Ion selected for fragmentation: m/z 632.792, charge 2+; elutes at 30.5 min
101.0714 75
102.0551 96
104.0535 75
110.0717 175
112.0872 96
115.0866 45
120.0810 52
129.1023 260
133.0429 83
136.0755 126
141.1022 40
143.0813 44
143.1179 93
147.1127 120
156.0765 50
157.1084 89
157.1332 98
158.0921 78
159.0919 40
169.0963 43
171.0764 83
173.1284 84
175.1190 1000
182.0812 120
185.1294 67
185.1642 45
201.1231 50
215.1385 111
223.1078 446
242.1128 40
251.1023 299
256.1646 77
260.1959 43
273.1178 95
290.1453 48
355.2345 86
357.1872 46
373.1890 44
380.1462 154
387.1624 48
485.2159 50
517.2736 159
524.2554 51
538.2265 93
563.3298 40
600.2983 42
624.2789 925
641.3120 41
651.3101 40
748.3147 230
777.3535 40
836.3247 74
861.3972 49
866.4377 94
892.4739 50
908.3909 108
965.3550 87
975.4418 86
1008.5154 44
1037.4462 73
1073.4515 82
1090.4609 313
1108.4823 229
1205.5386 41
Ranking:
* RAEMMELNDR [0.99]
Modified residues: none
Formula: C49H85N17O18S2
Theoretical neutral mass: 1263.5700 Da
Explained intensity: 51%
Backbone bonds with an ion: 8 of 9
Organism: Homo sapiens
Precursor neutral mass: 1263.569 Da
Specificity: one end was not made by the enzyme
Order taken from the database: M5-E6
Peak labels:
- 175.1190: y1
- 624.2789: precursor-NH3++
- 1090.4609: b9
- 748.3147: b6
- 1108.4823: y9
- 517.2736: y4
- 908.3909: y7
- 112.0872: Imm-R-NH3
- 102.0551: Imm-E
- 273.1178: y2-NH3
- 157.1084: y1-H2O
- 975.4418: b8
- 1073.4515: b9-NH3
- 158.0921: y1-NH3
- 104.0535: Imm-M
- 1037.4462: y8
- 861.3972: b7
- 290.1453: y2
- 387.1624: y3-NH3
- 357.1872: b3
- 777.3535: y6

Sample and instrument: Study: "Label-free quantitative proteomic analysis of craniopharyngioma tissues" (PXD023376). Organism: Homo sapiens. Sample details: material: tumor tissue; clinical group: adamantinomatous craniopharyngioma. Digestion: trypsin. Peptides were fragmented with HCD and the spectra were recorded on Q Exactive Plus.